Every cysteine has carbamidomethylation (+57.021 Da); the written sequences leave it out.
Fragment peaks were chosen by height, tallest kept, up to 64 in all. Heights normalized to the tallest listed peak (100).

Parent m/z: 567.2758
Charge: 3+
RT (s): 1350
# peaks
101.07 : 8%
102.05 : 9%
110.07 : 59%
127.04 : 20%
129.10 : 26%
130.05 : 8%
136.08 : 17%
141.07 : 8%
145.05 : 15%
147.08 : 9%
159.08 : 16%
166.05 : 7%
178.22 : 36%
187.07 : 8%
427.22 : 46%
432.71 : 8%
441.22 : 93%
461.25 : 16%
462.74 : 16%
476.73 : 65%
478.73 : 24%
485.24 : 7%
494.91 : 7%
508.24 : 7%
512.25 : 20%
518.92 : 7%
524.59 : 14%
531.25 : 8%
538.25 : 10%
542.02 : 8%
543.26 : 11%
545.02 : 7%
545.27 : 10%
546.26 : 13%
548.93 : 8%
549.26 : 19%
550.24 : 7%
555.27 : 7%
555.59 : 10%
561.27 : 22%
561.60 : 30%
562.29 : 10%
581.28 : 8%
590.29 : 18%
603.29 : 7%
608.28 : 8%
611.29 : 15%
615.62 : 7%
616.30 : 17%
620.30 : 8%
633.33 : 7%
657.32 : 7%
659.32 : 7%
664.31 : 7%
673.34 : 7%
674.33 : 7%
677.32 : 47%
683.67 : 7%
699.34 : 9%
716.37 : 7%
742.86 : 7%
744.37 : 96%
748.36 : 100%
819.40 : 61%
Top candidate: SARETAQHAASETGRQ [almost certain, 99%]
Formula: C66H110N26O27
Theoretical neutral mass: 1698.8034 Da
Error: +1.3 ppm
Matched intensity: 62%
Labelled peaks: 101.07: imm(Q), 102.05: imm(E), 110.07: imm(H), 130.05: y1-NH3, 141.07: b2-H2O, 147.08: y1, 159.08: b2, 432.71: b8-NH3^2+, 441.22: b8^2+, 461.25: y4, 476.73: b9^2+, 478.73: y9^2+, 512.25: b10^2+, 545.27: b5, 561.27: parent-H2O^3+, 561.60: parent-NH3^3+, 590.29: y5, 616.30: b6, 677.32: y6, 716.37: a7, 744.37: b7, 748.36: y7, 819.40: y8

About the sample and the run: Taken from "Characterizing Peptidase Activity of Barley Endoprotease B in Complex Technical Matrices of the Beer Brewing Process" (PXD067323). Species in the dataset: Hordeum vulgare subsp. vulgare and Komagataella phaffii. The study characterises the cleavage specificity of recombinant barley endoprotease B, secreted by Komagataella phaffii, in four brewing matrices (raw barley, malt, wort and beer). Matrix extracts were incubated in triplicate with the enzyme or with water as a reference. Released peptides were analysed by peptidomics to derive cleavage motifs and gluten peptide hydrolysis. Data were acquired on peptides that had not been treated with a protease. Data were collected with HCD fragmentation on Orbitrap Fusion Lumos.